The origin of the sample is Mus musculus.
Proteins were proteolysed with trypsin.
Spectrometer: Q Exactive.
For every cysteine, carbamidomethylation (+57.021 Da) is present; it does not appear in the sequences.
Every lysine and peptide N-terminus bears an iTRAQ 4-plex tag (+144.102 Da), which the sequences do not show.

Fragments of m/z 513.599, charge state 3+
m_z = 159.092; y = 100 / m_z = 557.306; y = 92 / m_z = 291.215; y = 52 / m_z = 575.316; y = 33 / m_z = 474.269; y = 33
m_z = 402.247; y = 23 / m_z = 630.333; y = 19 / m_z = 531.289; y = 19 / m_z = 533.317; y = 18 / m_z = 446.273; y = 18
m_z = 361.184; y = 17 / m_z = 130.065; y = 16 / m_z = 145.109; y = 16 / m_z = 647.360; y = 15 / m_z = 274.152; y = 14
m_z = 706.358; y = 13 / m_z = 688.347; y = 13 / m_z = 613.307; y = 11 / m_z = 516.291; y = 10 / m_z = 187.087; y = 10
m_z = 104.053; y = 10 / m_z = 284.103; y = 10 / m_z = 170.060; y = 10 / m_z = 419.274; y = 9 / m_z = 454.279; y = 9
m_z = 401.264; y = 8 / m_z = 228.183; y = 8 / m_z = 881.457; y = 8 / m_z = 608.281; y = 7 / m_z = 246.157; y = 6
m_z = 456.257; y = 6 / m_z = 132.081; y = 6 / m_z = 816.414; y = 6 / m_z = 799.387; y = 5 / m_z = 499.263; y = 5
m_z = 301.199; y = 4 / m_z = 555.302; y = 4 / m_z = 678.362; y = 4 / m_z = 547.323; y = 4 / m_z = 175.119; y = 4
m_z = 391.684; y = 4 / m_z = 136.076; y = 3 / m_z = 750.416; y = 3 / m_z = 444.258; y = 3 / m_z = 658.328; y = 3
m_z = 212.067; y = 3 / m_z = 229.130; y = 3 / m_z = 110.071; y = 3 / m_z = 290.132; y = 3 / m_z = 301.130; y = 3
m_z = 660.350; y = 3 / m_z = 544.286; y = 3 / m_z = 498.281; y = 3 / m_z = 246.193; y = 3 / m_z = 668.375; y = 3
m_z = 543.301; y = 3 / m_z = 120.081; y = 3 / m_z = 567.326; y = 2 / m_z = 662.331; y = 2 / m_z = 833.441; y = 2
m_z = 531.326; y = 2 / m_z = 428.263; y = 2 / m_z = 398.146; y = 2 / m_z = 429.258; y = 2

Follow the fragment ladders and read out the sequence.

Precursor at m/z 513.599 and 3+, hence neutral mass 1537.775 Da.

We read the y series from the C-terminus, starting from water plus a proton (19.018):
y1 291.215: +272.197 = K(+144.10)
y2 419.274: +128.059 = Q
y3 533.317: +114.043 = N
y4 647.360: +114.043 = N
y5 833.441: +186.081 = W
What remains between the final y ion and the whole peptide (MH+)? 705.34 = unidentified residues

With a proton (1.007) as the starting point, the b ladder from the N-terminus reads:
b1 274.152: +273.145 = E with the terminal +144.10
b2 361.184: +87.032 = S
b3 474.269: +113.085 = L/I
b4 575.316: +101.047 = T
b5 706.358: +131.042 = M

Sequence matched: ESLTMWNNQK (theoretical mass 1537.780 Da). Telling L from I takes more than these masses.

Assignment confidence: very high, 99%
Marked peaks: 291.215 [y1]; 419.274 [y2]; 533.317 [y3]; 647.360 [y4]; 833.441 [y5]; 274.152 [b1]; 361.184 [b2]; 474.269 [b3]; 575.316 [b4]; 706.358 [b5]; 401.264 [y2-H2O]; 402.247 [y2-NH3]; 516.291 [y3-NH3]; 630.333 [y4-NH3]; 816.414 [y5-NH3]; 456.257 [b3-H2O]; 557.306 [b4-H2O]; 688.347 [b5-H2O]; 246.157 [a1]; 446.273 [a3]; 547.323 [a4]; 678.362 [a5]; 301.130 [WN internal]; 104.053 [M immonium]; 159.092 [W immonium]; 145.109 [cleaved tag]